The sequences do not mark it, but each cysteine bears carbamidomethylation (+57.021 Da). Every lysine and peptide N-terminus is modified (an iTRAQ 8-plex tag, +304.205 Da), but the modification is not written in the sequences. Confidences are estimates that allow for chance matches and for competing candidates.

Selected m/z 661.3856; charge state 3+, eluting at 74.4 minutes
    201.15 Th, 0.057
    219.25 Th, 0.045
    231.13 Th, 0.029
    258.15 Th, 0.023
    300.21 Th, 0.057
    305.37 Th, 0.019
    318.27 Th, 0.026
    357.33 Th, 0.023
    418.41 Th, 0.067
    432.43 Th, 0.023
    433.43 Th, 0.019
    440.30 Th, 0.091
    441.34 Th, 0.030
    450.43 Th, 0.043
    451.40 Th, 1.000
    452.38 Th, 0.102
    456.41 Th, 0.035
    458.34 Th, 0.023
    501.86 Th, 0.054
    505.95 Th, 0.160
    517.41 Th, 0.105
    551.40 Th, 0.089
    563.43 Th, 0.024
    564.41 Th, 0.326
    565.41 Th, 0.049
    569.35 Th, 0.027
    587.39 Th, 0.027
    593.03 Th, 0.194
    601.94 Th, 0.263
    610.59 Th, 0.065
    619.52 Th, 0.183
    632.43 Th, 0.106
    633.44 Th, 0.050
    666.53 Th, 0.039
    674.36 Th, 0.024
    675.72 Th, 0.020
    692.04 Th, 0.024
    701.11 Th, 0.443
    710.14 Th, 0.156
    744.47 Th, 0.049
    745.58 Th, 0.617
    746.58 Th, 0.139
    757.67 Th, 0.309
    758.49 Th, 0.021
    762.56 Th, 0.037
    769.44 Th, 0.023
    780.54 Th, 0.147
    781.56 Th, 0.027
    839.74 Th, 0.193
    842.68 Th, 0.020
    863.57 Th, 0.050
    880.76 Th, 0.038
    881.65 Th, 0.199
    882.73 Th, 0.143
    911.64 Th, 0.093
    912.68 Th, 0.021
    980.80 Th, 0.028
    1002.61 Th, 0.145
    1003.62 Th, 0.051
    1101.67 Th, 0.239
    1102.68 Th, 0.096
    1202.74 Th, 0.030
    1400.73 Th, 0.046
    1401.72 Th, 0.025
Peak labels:
m/z 451.40: y1
m/z 564.41: y2
m/z 780.54: y4
m/z 881.65: y5
m/z 980.80: y6
m/z 619.52: y8(2+)
m/z 418.41: b1
m/z 517.41: b2
m/z 632.43: b3
m/z 745.58: b4
m/z 842.68: b5
m/z 1002.61: b6
m/z 501.86: b6(2+)
m/z 1101.67: b7
m/z 551.40: b7(2+)
m/z 1202.74: b8
m/z 601.94: b8(2+)
m/z 666.53: b9(2+)
m/z 710.14: b10(2+)
m/z 762.56: y4-H2O
m/z 863.57: y5-H2O
m/z 593.03: b8-H2O(2+)
m/z 1400.73: b10-H2O
m/z 701.11: b10-H2O(2+)
m/z 757.67: b11-H2O(2+)
m/z 452.38: y1 iso1
m/z 565.41: y2 iso1
m/z 746.58: b4 iso1
m/z 781.56: y4 iso1
m/z 882.73: y5 iso1
m/z 1003.62: b6 iso1
m/z 1102.68: b7 iso1
m/z 1401.72: b10-H2O iso1
ID: LVDLPCVTESLK
ID confidence: 0.99
Modified residues: only the fixed ones
Calculated monoisotopic mass: 1981.1379 Da
Explained intensity: 80%
Bond coverage: 11 of 11
Protein: Transcription initiation factor TFIID subunit 7 (Taf7, A0A8I6ABH9)
Residues: 67-78

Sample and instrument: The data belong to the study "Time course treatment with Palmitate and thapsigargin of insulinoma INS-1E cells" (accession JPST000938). The sample was taken from Rattus rattus. Recorded for this sample: material: INS-1E insulinoma cells; strain: INS-1E. The digestion used trypsin. Data were collected with CID fragmentation on LTQ Orbitrap Velos. Fragment tolerance: 0.5 m/z.